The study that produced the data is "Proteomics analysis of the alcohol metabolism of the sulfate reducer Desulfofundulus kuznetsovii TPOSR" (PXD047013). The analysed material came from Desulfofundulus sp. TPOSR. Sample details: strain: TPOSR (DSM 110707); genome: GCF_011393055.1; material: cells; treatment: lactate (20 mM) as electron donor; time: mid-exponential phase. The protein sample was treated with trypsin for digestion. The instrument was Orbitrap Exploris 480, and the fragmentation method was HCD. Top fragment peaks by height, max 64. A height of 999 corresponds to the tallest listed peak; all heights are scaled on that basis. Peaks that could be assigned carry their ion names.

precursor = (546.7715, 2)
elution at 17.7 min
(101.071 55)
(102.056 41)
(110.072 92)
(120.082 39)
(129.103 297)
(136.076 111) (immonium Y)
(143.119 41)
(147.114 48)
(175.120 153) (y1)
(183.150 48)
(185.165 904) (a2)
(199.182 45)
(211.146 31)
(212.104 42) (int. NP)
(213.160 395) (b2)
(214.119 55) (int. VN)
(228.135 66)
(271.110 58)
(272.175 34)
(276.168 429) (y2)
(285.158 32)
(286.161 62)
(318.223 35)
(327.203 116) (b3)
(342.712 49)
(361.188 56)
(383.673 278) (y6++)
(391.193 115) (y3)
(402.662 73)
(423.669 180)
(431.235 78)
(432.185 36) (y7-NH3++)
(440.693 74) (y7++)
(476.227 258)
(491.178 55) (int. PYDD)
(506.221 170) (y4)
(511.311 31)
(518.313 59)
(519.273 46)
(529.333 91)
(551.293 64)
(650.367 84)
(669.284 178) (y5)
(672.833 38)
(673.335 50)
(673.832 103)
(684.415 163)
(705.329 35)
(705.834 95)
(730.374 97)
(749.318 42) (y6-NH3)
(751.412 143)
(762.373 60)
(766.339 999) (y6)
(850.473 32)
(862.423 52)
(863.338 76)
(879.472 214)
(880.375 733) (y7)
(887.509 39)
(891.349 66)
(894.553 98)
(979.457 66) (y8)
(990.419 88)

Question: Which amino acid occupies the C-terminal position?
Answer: The residue is arginine (R).

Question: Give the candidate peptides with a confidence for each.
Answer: LVNPYDDTR 99%

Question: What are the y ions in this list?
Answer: y1, y2, y3, y4, y5, y6, y7 and y8.

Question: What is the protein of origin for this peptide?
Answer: NGG1p interacting factor NIF3 (GFC01_16190, A0A6N7IW49, Desulfofundulus thermobenzoicus), residues 52 to 60 (not unique: other genes encoding it, 1).

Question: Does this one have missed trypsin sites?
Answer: Missed sites: 0.

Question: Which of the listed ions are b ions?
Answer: b2 and b3.